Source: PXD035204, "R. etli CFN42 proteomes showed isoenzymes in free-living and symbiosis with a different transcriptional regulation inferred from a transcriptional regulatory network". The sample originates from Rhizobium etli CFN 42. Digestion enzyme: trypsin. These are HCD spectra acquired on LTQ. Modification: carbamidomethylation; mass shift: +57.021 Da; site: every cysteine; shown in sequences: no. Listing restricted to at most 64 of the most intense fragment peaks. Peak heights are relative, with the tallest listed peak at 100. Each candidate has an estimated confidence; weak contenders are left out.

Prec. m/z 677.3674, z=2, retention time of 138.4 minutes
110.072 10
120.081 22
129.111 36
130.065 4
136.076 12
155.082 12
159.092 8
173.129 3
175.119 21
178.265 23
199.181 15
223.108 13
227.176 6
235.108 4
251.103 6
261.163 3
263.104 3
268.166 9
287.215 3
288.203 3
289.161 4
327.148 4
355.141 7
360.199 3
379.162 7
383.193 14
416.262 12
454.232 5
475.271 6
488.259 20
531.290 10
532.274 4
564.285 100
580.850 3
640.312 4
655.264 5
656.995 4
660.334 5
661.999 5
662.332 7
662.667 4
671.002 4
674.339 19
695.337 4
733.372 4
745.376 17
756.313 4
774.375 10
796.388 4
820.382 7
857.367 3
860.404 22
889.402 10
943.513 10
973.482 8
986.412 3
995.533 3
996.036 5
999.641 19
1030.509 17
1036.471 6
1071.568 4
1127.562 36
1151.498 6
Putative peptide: LLPGLDAWGAGQR (confident, 99%)
PTMs: none; Formula: C61H96N18O17; Mass error: +0.1 ppm; Explained intensity: 50%; Cleavages seen: 9 of 12; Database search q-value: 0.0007; From protein: Probable monooxygenase protein (RHE_PC00025, Q2K174); Location: 118-130; Taxon: Rhizobium etli; Order not shown by the fragments: G9-A10, G11-Q12
Fragment matches:
564.285	y11++
1127.562	y11
860.404	y8
175.119	y1
488.259	y5
674.339	y6
1030.509	y10
745.376	y7
199.181	a2
383.193	int(PGLD)
155.082	int(PG)
268.166	int(LPG)
973.482	y9
159.092	Imm-W
227.176	b2
454.232	int(PGLDA)
640.312	int(PGLDAW)
360.199	y3